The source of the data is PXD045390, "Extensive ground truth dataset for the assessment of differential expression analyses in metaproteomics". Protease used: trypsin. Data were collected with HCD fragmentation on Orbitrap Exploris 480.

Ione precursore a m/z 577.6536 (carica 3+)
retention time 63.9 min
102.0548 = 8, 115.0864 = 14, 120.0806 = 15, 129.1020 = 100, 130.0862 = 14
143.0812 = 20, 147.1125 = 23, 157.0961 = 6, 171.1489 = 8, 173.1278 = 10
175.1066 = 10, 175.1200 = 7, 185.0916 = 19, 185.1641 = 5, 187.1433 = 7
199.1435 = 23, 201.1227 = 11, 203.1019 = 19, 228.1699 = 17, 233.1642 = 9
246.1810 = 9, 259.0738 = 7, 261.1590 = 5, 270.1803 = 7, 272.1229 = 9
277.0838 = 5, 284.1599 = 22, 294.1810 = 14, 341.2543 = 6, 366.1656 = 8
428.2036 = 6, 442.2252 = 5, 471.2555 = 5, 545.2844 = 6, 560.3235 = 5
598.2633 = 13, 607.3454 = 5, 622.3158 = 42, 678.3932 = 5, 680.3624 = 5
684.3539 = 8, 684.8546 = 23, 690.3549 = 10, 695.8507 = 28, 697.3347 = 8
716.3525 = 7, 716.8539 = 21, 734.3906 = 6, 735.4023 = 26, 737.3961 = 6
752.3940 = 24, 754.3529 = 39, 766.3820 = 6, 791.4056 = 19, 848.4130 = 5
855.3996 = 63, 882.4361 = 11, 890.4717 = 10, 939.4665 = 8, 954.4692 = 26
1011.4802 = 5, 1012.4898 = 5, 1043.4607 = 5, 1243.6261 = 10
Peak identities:
102.05 → imm E
120.08 → imm F
129.10 → y1-H2O
130.09 → y1-NH3
147.11 → y1
228.17 → b2
246.18 → y2
341.25 → b3
622.32 → y11 2+
695.85 → y12 2+
752.39 → y13 2+
848.41 → y7
1243.63 → y11
Possible sequences:
#1 VKIFPANLSDRDEVK: 90%
Modified residues: none; Elemental formula: C77H127N21O24; Precursor mass error: +1.6 ppm; Bond coverage: 6 of 14; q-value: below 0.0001; Observed mass: 1729.939 Da; Order not shown by the fragments: V1-K2, P5-L8, S9-E13
Another precursor seems to contribute: AAEM[+15.9949]GAEAIFK, charge 2, m/z 577.28; its peaks: b2 143.08, b3 272.12, y2 294.18, y5 607.35, y7 735.40, y8 882.44, y9 1011.48